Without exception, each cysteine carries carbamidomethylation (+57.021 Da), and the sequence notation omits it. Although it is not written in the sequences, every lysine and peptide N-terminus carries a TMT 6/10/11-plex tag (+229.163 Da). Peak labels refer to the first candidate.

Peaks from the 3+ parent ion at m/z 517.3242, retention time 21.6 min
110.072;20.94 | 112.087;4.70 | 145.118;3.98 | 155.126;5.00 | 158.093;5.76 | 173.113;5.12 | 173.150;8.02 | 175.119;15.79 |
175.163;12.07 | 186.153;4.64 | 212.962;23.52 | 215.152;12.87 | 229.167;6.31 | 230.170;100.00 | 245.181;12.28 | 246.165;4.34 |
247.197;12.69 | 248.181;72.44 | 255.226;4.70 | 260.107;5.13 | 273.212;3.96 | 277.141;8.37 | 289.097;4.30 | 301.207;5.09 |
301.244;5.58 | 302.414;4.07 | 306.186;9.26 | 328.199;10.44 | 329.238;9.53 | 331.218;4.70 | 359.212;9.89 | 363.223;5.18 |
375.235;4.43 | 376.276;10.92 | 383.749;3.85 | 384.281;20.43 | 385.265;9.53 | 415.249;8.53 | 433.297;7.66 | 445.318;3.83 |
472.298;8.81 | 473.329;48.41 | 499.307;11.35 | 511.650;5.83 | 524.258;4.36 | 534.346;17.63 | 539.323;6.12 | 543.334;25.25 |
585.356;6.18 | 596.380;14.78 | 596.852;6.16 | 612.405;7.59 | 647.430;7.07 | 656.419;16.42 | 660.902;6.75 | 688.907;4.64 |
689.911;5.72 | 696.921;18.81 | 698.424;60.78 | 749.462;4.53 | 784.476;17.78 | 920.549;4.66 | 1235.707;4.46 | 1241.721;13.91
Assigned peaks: 376.276 = y1, 473.329 = y2, 383.749 = y4++, 596.380 = y8++, 359.212 = b1, 472.298 = b2, 543.334 = b3, 656.419 = b4, 784.476 = b5, 539.323 = b7++, 612.405 = y3-NH3, 749.462 = y4-NH3, 375.235 = y4-NH3++, 331.218 = a1, 511.650 = prec-NH3+++, 110.072 = imm. H, 112.087 = imm. R-NH3, 230.170 = intact tag
Rank 1: ELALQHRPK - 99%
PTMs: only the fixed ones | Error: +0.1 ppm | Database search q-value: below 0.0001 | Protein match: Serine hydroxymethyltransferase (glyA, Q31RK5) | Organism: Synechococcus elongatus | Residues the ladder does not order: H6-R7

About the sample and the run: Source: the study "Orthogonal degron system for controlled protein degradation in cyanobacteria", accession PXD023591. Biological source: Synechococcus elongatus PCC 7942 = FACHB-805. Sample conditions: strain: PCC 7942; method: TMT labelling, nanoLC-MS/MS Q Exactive HF-X, HCD DDA; mixed conditions: uninduced, 2 h induced, 4 h induced degron system (3 replicates each). Proteins were cut into peptides with trypsin.